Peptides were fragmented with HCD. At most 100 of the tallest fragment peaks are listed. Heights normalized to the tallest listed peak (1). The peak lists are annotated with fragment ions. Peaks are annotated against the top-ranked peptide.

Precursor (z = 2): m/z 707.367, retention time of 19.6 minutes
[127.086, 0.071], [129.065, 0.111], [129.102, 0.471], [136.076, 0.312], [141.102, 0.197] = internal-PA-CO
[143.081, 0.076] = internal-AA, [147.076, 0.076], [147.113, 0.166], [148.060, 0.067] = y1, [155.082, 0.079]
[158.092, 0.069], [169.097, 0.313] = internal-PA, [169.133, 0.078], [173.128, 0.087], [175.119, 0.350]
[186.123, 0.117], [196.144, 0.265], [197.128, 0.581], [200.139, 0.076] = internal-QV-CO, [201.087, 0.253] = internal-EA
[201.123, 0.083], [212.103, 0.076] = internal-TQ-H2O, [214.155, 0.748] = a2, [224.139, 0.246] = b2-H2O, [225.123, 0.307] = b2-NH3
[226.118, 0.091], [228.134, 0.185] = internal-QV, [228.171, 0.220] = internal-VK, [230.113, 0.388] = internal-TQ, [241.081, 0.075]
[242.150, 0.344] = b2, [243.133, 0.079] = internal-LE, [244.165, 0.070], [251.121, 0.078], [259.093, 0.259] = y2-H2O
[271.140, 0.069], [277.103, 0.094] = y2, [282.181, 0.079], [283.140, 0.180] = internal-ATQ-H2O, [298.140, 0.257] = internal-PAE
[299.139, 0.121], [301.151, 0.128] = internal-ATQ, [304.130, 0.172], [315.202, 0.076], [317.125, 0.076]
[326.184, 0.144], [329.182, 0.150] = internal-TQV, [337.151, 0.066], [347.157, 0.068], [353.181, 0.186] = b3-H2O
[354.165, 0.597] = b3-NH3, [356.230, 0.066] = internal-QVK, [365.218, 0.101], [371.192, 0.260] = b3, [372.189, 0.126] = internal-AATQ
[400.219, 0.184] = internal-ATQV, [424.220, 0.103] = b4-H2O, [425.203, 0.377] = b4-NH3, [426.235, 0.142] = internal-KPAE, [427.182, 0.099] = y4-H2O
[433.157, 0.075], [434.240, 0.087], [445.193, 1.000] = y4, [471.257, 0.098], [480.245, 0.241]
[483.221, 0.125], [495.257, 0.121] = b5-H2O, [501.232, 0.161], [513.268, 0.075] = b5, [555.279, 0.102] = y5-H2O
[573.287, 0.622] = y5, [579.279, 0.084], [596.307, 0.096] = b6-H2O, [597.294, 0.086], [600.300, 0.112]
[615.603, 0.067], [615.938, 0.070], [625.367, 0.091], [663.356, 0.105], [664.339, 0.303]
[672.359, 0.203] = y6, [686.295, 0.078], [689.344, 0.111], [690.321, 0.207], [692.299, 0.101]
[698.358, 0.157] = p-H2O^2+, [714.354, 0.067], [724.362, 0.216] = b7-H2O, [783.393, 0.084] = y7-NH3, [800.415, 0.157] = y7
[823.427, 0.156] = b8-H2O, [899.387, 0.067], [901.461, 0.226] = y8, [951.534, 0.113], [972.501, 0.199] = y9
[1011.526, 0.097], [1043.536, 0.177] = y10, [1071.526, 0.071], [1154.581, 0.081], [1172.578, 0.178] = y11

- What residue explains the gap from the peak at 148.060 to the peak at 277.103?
  The residue matching the gap of 129.043 is glutamate (E), residue mass 129.043.

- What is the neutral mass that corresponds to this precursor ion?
  In daltons, 1412.719, from (m/z − 1.00728) × 2.

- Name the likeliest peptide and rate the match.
  QLEAATQVKPAEE, near certain

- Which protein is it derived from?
  Dynactin subunit 3 (DCTN3, O75935), residues 174 to 186.

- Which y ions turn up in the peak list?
  y1, y2, y4, y5, y6, y7, y8, y9, y10 and y11.